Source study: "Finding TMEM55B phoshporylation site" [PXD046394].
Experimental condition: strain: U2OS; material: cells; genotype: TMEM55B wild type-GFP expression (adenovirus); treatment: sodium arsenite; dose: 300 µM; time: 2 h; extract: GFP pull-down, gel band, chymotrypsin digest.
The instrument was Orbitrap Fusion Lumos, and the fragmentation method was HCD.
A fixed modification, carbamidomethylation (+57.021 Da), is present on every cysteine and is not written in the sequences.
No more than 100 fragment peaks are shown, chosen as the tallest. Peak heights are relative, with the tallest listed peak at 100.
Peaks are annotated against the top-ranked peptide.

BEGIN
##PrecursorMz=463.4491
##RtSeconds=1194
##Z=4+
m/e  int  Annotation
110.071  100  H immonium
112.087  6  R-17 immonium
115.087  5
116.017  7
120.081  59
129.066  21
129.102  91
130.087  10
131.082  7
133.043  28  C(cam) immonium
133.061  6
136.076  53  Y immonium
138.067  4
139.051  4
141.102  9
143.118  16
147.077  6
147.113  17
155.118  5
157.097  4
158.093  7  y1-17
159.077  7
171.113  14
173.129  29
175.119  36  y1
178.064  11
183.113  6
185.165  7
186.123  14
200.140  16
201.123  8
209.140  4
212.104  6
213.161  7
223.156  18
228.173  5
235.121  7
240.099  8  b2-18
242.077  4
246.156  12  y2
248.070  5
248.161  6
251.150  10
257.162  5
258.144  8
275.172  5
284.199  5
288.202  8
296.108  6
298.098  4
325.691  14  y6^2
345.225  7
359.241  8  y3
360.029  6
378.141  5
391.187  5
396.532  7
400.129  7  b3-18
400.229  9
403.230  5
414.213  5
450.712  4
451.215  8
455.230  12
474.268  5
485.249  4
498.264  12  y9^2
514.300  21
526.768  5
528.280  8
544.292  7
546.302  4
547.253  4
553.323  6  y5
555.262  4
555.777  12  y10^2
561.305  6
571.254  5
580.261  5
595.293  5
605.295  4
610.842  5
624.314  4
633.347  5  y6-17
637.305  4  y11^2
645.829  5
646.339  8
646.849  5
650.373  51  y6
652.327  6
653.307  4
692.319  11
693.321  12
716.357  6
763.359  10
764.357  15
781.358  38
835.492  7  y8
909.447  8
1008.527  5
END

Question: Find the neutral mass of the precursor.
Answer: Take the m/z, subtract 1.00728, multiply what remains by 4, and you get 1849.767 Da.

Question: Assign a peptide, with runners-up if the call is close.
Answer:
1. EQCCYN[Deamidated]CGKPGHLAR, probability 99%

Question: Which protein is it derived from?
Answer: CCHC-type zinc finger nucleic acid binding protein (CNBP, P62633), residues 95 to 109.

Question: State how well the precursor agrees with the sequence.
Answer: Error in ppm: +0.8 (calculated m/z 463.4487).